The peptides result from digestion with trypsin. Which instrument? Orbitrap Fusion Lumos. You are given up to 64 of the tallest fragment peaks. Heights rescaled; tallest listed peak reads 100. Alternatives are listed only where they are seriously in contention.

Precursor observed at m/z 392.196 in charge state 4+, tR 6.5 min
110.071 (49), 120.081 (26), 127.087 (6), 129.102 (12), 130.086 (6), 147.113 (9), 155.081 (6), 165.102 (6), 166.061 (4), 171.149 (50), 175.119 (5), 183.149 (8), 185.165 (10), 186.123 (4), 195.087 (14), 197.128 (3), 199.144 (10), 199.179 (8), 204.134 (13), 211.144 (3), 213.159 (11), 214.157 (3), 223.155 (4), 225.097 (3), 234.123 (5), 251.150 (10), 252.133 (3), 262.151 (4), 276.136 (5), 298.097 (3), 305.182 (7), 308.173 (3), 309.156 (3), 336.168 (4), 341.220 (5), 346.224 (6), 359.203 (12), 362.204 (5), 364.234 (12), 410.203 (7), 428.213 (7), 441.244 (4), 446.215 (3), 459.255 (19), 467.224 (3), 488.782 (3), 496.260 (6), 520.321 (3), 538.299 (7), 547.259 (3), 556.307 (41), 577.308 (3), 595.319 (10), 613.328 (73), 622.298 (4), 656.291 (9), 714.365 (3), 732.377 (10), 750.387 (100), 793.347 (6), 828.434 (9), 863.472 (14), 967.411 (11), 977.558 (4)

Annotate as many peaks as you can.
175.119 is y1, 262.151 is y2, 359.203 is y3, 496.260 is y4, 656.291 is y5, 793.347 is y6, 967.411 is y8, 276.136 is b2, 110.071 is imm. H, 120.081 is imm. F

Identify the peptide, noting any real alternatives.
FQLPISSHC[+57.0215]HPSR
Conf.: 0.99
Other possibilities: none found

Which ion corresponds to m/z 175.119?
mz=175.119; ion=y1; description=the last residue (R), charge 1+

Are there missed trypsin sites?
There are none.

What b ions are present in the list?
b2.

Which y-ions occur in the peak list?
y1, y2, y3, y4, y5, y6 and y8.